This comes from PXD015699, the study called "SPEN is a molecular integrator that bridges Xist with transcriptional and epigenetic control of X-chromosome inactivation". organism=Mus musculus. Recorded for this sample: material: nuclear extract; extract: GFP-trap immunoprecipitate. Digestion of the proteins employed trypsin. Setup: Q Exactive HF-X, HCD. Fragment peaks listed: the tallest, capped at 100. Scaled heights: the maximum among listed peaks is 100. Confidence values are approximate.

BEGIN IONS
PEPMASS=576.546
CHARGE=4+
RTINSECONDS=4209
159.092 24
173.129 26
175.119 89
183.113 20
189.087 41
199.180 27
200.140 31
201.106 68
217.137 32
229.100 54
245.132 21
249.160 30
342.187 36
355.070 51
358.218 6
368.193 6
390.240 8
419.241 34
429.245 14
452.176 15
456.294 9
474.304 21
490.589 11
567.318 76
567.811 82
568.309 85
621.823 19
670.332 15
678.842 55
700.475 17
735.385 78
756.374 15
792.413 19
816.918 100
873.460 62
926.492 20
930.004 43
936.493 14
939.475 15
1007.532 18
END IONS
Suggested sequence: DTPMLLYLNTHTALEQMRR (90%)
Modified residues: none
Calculated monoisotopic mass: 2302.1562 Da
Bond coverage: 7 of 18
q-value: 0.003
Source protein: Polyribonucleotide 5'-hydroxyl-kinase Clp1 (Clp1, Q99LI9)
Location: 87-105
Labelled peaks: y1 (175.119), a2 (189.087), internal PML (342.187), internal MLL (358.218), internal LLY (390.240), y12+++ (490.589), y10++ (621.823), y11-NH3++ (670.332), y11++ (678.842), y12++ (735.385), y13++ (816.918), y14++ (873.460), y15++ (930.004)